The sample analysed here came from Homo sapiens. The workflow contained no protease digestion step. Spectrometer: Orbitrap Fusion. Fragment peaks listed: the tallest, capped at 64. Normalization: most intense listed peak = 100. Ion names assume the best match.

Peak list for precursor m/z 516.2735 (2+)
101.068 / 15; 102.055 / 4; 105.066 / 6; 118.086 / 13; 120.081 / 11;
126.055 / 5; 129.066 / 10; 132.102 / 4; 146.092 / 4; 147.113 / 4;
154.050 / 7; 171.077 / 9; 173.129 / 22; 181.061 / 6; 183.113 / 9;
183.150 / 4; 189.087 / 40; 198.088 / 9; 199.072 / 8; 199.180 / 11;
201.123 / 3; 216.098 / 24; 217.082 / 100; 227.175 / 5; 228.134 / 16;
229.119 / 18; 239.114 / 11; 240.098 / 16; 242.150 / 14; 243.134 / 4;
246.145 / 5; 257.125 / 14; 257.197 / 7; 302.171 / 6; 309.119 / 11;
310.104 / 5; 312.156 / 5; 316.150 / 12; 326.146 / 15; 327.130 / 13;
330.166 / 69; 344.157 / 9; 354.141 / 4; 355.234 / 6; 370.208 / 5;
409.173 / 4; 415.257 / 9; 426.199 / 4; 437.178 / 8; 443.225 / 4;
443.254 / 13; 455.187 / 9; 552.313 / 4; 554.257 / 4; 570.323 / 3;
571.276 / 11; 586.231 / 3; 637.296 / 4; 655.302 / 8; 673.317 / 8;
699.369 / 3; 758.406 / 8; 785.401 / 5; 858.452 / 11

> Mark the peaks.
y1 +V 118.086
y2 +Q 246.145
b2 +SE 217.082
b3 +L 330.166
b4 +I 443.254
b6 +QQ 699.369
y2-H2O 228.134
y2-NH3 229.119
y3-NH3 316.150
y4-H2O 443.225
b2-H2O 199.072
b3-H2O 312.156
a2 189.087
a3 302.171
a4 415.257
int(QS-H2O) 198.088
int(LI-CO) 199.180
int(QS) 216.098
int(LI) 227.175
int(IQ) 242.150
int(EL) 243.134
int(QQ) 257.125
int(QQS-H2O) 326.146
int(QQS) 344.157
int(LIQ) 355.234
int(IQQ) 370.208
Imm-E 102.055

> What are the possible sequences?
SELIQQSQV [confident]

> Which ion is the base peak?
The m/z 217.082 peak is b2, meaning the first 2 residues (SE), charge 1+.

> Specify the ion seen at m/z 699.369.
The peak at m/z 699.369 is b6: the first 6 residues (SELIQQ), charge 1+.